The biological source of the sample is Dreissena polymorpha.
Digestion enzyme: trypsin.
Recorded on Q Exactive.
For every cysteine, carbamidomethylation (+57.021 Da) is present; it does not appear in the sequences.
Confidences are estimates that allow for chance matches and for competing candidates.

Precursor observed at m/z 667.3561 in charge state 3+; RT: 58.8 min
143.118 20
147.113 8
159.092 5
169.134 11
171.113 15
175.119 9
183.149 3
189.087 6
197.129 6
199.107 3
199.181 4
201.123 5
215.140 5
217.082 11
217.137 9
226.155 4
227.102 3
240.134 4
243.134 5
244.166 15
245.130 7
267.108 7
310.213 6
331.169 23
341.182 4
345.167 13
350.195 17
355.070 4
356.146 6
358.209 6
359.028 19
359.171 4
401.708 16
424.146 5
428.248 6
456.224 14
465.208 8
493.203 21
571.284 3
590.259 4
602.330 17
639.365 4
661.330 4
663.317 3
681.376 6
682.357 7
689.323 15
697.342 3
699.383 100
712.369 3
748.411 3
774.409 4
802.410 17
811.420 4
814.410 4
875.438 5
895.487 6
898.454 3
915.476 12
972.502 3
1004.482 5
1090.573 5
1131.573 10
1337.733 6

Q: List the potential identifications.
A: VAPEEHPVLITDPPFNPK 0.99

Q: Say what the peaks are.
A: 147.113 is y1; 244.166 is y2; 358.209 is y3; 602.330 is y5; 699.383 is y6; 350.195 is y6++; 814.410 is y7; 915.476 is y16++; 171.113 is b2; 663.317 is b6; 226.155 is y2-H2O; 341.182 is y3-NH3; 682.357 is y6-NH3; 143.118 is a2; 310.213 is int(PVL); 356.146 is int(PEE); 359.171 is int(PFN); 456.224 is int(PPFN); 493.203 is int(PEEH); 590.259 is int(PEEHP); 689.323 is int(PEEHPV)

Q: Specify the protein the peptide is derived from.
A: Actin (DPMN_089299, A0A9D4QXY2), residues 100 to 117; the same sequence is also encoded elsewhere (other genes: 1).

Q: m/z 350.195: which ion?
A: You are looking at y6++ at m/z 350.195, which corresponds to the last 6 residues (PPFNPK), charge 2+.